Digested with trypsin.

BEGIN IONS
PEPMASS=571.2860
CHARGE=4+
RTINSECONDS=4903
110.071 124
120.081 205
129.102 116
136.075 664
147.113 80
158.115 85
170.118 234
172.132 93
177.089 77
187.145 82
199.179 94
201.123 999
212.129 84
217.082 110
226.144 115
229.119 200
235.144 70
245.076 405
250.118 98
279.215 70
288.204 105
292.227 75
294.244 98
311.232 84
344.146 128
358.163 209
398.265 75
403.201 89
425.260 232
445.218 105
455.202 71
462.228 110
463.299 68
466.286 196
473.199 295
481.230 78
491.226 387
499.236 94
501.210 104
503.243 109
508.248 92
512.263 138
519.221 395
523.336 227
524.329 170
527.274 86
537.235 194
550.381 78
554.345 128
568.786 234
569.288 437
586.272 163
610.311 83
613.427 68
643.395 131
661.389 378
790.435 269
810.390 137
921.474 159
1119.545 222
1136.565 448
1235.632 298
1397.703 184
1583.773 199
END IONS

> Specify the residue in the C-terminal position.
Arginine, i.e. R.

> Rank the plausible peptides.
DLDEILANYVNTMEHVHLR
How sure: 99%

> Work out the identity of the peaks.
110.071 → H immonium
136.075 → Y immonium
201.123 → a2
217.082 → DE-CO internal
229.119 → b2
245.076 → DE internal
288.204 → y2
344.146 → b3
358.163 → LDE internal
425.260 → y3
491.226 → NYVN internal
524.329 → y4
568.786 → y9(2+)
586.272 → b5
661.389 → y5
790.435 → y6
921.474 → y7
1119.545 → y9-NH3
1136.565 → y9
1235.632 → y10
1583.773 → y13

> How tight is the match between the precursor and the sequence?
The calculated m/z equals 571.2863; accordingly, the error equals -0.5 ppm.

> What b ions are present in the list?
b2, b3 and b5.

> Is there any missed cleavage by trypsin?
It has none.